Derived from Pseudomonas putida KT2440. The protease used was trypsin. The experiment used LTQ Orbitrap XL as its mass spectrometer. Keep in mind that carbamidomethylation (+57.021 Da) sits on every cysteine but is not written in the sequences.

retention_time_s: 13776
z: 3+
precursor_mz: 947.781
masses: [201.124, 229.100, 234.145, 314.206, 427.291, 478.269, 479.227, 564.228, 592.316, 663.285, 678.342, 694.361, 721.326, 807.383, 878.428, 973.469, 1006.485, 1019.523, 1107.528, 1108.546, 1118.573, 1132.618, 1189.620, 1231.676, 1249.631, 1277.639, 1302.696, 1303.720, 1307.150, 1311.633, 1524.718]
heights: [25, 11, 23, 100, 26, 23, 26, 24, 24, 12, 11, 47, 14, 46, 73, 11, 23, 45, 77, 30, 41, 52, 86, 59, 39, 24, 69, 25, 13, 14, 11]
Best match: LVGM[+15.9949]GASVDELTQSCGLTQAEAELMSK
How sure: 0.90
Modified residues: oxidation on M4
Formula: C116H197N31O45S3
Monoisotopic mass: 2840.3242 Da
Bonds covered: 9 of 26
Measured neutral mass: 2840.321 Da
Order not fixed by the main ion series: L1-Q13, S14-C15, G16-L17, A22-E23, L24-M25, S26-K27
Fragment ions: 234.145: y_2, 478.269: y_4, 678.342: y_6, 807.383: y_7, 878.428: y_8, 1006.485: y_9, 1107.528: y_10, 1277.639: y_12, 1524.718: y_14